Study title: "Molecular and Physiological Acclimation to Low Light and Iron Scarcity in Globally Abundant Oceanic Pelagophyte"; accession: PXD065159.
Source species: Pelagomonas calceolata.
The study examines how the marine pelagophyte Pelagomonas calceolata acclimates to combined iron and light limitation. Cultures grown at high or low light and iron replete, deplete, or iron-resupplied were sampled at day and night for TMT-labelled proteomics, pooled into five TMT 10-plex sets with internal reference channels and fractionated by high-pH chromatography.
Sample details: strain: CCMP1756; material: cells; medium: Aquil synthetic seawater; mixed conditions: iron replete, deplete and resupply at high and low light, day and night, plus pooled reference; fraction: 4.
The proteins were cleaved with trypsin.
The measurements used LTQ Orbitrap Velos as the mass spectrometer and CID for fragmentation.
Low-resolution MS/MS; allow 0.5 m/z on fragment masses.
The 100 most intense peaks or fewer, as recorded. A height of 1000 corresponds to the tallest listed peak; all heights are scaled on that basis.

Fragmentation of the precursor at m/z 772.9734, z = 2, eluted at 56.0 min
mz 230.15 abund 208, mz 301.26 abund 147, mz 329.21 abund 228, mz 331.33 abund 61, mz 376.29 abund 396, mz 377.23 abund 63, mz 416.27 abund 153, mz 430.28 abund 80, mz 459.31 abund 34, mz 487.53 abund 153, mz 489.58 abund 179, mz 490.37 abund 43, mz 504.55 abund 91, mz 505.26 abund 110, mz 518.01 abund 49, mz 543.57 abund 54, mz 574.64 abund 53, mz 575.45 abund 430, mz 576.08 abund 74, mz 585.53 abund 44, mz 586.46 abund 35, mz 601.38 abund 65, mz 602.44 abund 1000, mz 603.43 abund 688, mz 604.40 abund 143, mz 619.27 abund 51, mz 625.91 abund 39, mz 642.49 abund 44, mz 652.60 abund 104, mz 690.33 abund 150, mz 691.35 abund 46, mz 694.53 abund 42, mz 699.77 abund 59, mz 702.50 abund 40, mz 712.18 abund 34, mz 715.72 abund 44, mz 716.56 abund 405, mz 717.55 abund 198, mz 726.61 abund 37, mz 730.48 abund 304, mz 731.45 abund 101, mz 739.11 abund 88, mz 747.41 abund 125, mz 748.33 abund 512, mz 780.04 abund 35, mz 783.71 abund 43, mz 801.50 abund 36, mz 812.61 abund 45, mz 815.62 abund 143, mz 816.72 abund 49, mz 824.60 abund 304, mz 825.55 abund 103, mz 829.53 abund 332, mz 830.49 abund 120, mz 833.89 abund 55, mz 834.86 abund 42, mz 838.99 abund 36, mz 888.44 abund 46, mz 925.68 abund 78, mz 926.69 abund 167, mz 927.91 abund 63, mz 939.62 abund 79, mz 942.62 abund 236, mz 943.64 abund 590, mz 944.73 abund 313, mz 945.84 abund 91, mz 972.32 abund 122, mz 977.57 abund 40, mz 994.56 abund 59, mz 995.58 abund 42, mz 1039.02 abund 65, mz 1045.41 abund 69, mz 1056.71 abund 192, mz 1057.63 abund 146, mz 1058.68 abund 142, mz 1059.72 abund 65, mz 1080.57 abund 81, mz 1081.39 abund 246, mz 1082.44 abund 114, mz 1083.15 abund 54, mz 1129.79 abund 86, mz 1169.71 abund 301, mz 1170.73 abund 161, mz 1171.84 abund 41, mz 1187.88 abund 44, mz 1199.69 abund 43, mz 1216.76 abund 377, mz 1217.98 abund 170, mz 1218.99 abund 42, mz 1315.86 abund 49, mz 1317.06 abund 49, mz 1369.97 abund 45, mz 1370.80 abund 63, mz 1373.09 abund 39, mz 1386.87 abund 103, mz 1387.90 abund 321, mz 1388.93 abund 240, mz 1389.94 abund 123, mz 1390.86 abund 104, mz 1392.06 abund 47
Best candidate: [+229.1629]-VSADQVLNIK[+229.1629]
Posterior probability: 0.99
Also possible: none
Calculated mass: 1543.9339 Da
Intensity explained: 50%
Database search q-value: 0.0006
Source protein: CobW C-terminal domain-containing protein (PECAL_5P14790, A0A8J2SR81)
Species: Pelagomonas calceolata
Observed mass: 1543.932 Da
Order taken from the database: none
Peaks accounted for: a_1 = 301.26, b_1 = 329.21, y_1 = 376.29, y_1 iso1 = 377.23, b_2 = 416.27, a_3 = 459.31, b_3 = 487.53, y_2 = 489.58, b_4 = 602.44, a_5 = 702.50, y_4 = 716.56, y_4 iso1 = 717.55, b_5 = 730.48, b_5 iso1 = 731.45, a_6 = 801.50, y_5 = 815.62, y_5 iso1 = 816.72, b_6 = 829.53, b_6 iso1 = 830.49, y_6-NH3 = 926.69, b_7 = 942.62, y_6 = 943.64, y_6 iso1 = 944.73, b_8 = 1056.71, b_8 iso1 = 1057.63, y_7 = 1058.68, y_7 iso1 = 1059.72, y_8 = 1129.79, b_9 = 1169.71, b_9 iso1 = 1170.73, y_9-NH3 = 1199.69, y_9 = 1216.76